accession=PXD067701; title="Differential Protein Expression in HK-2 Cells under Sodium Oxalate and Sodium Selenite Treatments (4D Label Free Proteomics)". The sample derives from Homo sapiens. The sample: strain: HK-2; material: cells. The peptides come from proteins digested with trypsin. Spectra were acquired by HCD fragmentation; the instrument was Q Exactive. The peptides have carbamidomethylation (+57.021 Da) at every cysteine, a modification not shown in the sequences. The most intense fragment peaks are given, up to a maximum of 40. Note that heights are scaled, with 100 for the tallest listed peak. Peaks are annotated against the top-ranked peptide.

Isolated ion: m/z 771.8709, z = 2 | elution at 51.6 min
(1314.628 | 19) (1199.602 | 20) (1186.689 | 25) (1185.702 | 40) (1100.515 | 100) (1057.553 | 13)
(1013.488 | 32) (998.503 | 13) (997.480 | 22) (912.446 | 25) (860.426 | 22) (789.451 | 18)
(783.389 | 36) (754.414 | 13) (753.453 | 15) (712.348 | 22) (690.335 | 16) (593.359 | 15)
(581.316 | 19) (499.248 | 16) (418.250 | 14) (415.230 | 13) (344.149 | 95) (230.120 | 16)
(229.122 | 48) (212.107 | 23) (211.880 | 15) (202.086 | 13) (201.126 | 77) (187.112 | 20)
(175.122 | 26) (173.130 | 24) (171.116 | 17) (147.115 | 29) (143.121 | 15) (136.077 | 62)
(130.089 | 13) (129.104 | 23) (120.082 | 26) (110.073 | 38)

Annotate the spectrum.
175.12 (y1 +R) | 418.25 (y4 +AAT) | 581.32 (y5 +Y) | 712.35 (y6 +M) | 783.39 (y7 +A) | 912.45 (y8 +E) | 1013.49 (y9 +T) | 1100.52 (y10 +S) | 1199.60 (y11 +V) | 1314.63 (y12 +D) | 229.12 (b2 +DI) | 344.15 (b3 +D) | 201.13 (a2) | 136.08 (imm. Y)

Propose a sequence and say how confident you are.
DIDVSTEAMYAATR
P(correct): 0.99

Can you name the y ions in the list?
y1, y4, y5, y6, y7, y8, y9, y10, y11 and y12.